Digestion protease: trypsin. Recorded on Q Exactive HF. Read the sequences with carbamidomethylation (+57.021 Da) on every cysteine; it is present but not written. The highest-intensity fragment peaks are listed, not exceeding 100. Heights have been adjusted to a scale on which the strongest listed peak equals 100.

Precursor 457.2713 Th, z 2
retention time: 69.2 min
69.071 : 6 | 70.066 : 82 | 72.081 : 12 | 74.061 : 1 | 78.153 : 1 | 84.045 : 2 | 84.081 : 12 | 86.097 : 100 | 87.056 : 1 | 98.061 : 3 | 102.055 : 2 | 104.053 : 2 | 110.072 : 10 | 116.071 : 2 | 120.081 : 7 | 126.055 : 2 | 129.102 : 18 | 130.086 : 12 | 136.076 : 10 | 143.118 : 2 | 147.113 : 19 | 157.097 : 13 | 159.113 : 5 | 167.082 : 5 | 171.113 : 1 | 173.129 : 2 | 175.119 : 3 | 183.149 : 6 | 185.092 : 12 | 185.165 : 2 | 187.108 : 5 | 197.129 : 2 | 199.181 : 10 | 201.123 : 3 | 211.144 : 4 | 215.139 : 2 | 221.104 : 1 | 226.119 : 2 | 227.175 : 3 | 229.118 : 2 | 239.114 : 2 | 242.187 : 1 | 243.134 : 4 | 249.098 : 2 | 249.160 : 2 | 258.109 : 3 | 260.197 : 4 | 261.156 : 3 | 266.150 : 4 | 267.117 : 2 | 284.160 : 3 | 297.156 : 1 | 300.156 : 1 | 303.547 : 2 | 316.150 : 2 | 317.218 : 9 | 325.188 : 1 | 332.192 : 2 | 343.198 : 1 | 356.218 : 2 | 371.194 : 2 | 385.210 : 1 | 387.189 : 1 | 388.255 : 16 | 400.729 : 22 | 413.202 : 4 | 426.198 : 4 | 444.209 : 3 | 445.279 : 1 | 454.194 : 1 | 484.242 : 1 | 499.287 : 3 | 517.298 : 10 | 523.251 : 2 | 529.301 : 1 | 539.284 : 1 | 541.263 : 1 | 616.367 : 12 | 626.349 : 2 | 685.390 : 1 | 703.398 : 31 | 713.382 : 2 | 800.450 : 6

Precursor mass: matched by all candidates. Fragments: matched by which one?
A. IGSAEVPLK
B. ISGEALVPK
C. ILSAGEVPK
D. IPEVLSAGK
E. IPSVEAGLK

(E)
Matched ions (b and y): 5 for A, 5 for B, 5 for C, 5 for D and 10 for E.

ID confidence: 0.99
Annotation: y1 at 147.113; y2 at 260.197; y3 at 317.218; y4 at 388.255; y5 at 517.298; y6 at 616.367; y7 at 703.398; y8 at 800.450; y8^2+ at 400.729; b2 at 211.144; y1-H2O at 129.102; y1-NH3 at 130.086; y2-H2O at 242.187; y5-H2O at 499.287; y7-H2O at 685.390; y7-H2O^2+ at 343.198; a2 at 183.149; internal GL-CO at 143.118; internal PS-CO at 157.097; internal SV-CO at 159.113; internal PS-H2O at 167.082; internal GL at 171.113; internal PS at 185.092; internal SV at 187.108; internal VE-CO at 201.123; internal VE at 229.118; internal EAG at 258.109; internal PSV-H2O at 266.150; internal PSV at 284.160; internal VEA at 300.156; internal SVE at 316.150; internal EAGL at 371.194; internal SVEA at 387.189; internal PSVE at 413.202; internal PSVEA at 484.242; internal PSVEAG at 541.263; P immonium at 70.066; V immonium at 72.081; E-H2O immonium at 84.045; K-NH3 immonium at 84.081; L/I immonium at 86.097; E immonium at 102.055